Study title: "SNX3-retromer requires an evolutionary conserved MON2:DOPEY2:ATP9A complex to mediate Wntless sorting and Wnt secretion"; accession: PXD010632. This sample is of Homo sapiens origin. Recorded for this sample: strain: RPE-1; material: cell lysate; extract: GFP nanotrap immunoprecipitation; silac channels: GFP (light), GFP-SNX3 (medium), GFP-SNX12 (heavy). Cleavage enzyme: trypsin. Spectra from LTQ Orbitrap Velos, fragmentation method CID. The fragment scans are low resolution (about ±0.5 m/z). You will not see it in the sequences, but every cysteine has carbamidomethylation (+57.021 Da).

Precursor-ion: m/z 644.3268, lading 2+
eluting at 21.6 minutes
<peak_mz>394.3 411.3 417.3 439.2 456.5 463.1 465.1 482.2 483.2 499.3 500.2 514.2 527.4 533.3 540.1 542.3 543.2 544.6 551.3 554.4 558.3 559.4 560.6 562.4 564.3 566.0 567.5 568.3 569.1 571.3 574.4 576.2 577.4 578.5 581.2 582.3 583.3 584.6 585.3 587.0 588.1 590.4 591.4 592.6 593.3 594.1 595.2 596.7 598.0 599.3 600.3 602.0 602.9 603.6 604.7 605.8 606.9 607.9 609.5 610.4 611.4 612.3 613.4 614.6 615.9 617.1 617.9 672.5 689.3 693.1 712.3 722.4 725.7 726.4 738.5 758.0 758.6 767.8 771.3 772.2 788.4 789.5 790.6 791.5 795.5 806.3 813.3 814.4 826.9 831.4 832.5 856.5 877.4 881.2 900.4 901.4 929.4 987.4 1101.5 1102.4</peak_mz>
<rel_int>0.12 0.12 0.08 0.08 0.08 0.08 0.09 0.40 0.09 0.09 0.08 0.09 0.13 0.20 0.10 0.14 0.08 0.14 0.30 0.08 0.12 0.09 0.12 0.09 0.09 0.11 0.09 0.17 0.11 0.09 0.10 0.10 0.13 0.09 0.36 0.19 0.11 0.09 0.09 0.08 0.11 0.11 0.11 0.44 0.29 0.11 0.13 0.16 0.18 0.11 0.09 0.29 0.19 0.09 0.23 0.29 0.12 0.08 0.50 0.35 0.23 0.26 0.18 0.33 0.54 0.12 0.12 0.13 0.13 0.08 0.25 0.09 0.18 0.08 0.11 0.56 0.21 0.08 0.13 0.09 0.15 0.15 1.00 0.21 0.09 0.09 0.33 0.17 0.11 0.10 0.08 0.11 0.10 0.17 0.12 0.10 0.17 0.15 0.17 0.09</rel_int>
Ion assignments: 411.3 y(3) +QQK[+8.0142], 482.2 y(4) +A, 581.2 y(5) +V, 712.3 y(6) +M, 813.3 y(7) +T, 900.4 y(8) +S, 1101.5 y(10) +NS, 576.2 b(6), 806.3 b(8) +MV, 877.4 b(9) +A, 987.4 y(9) or b(10)-H2O, 483.2 y(4) 13C, 814.4 y(7) 13C, 1102.4 y(10) 13C
Best hit: SVNSSTMVAQQK[+8.0142], probability 99%
Precursor mass error: +0.8 ppm
Share of listed intensity explained: 15%
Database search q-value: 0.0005
From protein: Septin-7 (SEPTIN7, Q16181)
Residues: 14-25
Protein's organism: Homo sapiens